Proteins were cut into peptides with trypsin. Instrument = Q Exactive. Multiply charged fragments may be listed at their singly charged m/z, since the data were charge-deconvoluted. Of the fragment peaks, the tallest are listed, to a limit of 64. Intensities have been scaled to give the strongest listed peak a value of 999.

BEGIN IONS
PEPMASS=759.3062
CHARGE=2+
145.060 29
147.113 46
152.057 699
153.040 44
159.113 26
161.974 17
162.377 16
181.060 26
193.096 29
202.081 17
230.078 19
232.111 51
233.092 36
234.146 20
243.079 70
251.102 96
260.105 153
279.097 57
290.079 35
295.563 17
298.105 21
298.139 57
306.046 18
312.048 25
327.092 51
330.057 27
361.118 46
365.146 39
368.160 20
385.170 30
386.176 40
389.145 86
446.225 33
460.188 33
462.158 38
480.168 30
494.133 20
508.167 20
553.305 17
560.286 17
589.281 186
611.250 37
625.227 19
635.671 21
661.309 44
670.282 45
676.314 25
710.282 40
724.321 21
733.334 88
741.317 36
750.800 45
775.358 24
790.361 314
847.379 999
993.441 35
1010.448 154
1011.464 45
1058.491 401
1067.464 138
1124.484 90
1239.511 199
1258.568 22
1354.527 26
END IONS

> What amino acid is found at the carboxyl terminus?
That is tryptophan (W).

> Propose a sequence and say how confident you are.
YDN(+0.98)GGYGGGSGGGGRW [0.99]

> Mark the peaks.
{"589.281": "y6", "676.314": "y7", "733.334": "y8", "790.361": "y9", "847.379": "y10", "1010.448": "y11", "1067.464": "y12", "1124.484": "y13", "1239.511": "y14", "1354.527": "y15", "279.097": "b2", "508.167": "b5", "611.250": "y14-H2O 2+", "251.102": "a2", "480.168": "a5", "145.060": "GS internal", "202.081": "GGS internal", "230.078": "N(+0.98)GG internal"}